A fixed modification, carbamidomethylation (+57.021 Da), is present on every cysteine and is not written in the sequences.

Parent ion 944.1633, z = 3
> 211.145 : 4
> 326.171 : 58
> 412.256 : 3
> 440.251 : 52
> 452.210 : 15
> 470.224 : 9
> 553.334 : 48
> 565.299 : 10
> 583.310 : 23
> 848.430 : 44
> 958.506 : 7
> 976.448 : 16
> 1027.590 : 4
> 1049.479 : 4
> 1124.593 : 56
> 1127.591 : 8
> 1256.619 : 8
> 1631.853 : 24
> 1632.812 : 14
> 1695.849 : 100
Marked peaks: y10 (1127.591) | y11 +E (1256.619) | y15 (1695.849) | y15^2 (848.430) | y21^2 (1124.593) | b5 (470.224) | b6 +L (583.310) | y15-CH4SO (1631.853) | b5-H2O (452.210) | b6-H2O (565.299) | internal-PI (211.145) | internal-PID (326.171) | internal-GLQL (412.256) | internal-PVSGV (440.251) | internal-PVSGVI (553.334)
Best candidate: GSPIDLPVSGVIPGWVEGLQLM[+15.9949]HVGEK
Assignment confidence: 0.60

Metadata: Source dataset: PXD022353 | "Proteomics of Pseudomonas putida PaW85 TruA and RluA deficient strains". The sample was taken from Pseudomonas putida KT2440. Sample conditions: strain: PaW85 (KT2440 isogenic); material: whole cells; genotype: truA deletion; medium: M9 glucose + casamino acids; time: mid-log phase. Protein cleavage by trypsin. The mass spectrometer was LTQ Orbitrap XL.